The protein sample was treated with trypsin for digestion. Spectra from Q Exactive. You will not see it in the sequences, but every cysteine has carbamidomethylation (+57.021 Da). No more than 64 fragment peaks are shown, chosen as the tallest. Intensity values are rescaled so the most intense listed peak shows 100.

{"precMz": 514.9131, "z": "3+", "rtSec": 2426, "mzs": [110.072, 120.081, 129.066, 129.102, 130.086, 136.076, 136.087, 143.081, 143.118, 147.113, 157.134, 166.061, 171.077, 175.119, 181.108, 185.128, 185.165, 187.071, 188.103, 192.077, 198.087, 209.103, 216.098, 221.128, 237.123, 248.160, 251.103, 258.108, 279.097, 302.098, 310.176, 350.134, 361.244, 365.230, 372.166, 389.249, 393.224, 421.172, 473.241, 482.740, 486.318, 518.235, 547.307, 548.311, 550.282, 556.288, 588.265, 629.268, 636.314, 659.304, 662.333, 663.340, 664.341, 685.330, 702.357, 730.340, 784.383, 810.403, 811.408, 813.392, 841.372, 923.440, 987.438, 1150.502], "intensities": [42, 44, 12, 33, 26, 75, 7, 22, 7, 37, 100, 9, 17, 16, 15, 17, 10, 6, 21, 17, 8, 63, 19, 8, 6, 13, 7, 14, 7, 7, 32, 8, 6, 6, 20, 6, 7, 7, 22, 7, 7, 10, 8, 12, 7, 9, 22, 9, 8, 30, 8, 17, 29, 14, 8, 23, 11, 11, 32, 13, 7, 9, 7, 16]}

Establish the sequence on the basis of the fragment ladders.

The precursor's neutral mass is 1541.717 Da, given m/z 514.9131 and charge 3+.

y ladder, starting at 19.018 for water plus a proton, read from the C-terminus:
y1 147.113: +128.095 = K
y2 310.176: +163.063 = Y
y3 473.241: +163.065 = Y
y4 588.265: +115.024 = D
y5 659.304: +71.039 = A
y6 730.340: +71.036 = A
y8 987.438: +257.098 = a gap consistent with A + W, or C(+57.02) + P, or E + Q
y9 1150.502: +163.064 = Y
Whole peptide (MH+) minus the last y ion: 392.22 = a gap, left open

From a start of one proton (1.007), the b ions read from the N-terminal end:
b2 185.128: +184.121 = a gap consistent with A + L/I
b4 393.224: +208.096 = a gap consistent with A + H
b5 556.288: +163.064 = Y
b6 685.330: +129.042 = E
b7 813.392: +128.062 = Q

So far the sequence reads <gap 184.121><gap 208.096>YEQAADYYK, with masses in place of the unread parts.

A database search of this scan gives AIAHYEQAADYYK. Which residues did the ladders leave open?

Gap 184.121 -> AI (184.121)
Gap 208.096 -> AH (208.096)
Whole peptide: calculated 1541.715 Da, measured 1541.717.

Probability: 99%
Ion assignments: imm H (110.072) | y1-H2O+ (129.102) | y1-NH3+ (130.086) | imm Y (136.076) | AA internal (143.081) | y1+ (147.113) | a2+ (157.134) | AH-CO internal (181.108) | b2+ (185.128) | AD internal (187.071) | AH internal (209.103) | y3++ (237.123) | DY-CO internal (251.103) | EQ internal (258.108) | DY internal (279.097) | y2+ (310.176) | ADY internal (350.134) | a4+ (365.230) | AHY internal (372.166) | b4+ (393.224) | YEQ internal (421.172) | y3+ (473.241) | b5+ (556.288) | y4+ (588.265) | y5+ (659.304) | b6+ (685.330) | y6+ (730.340) | b7+ (813.392) | y7-NH3+ (841.372) | y8+ (987.438) | y9+ (1150.502)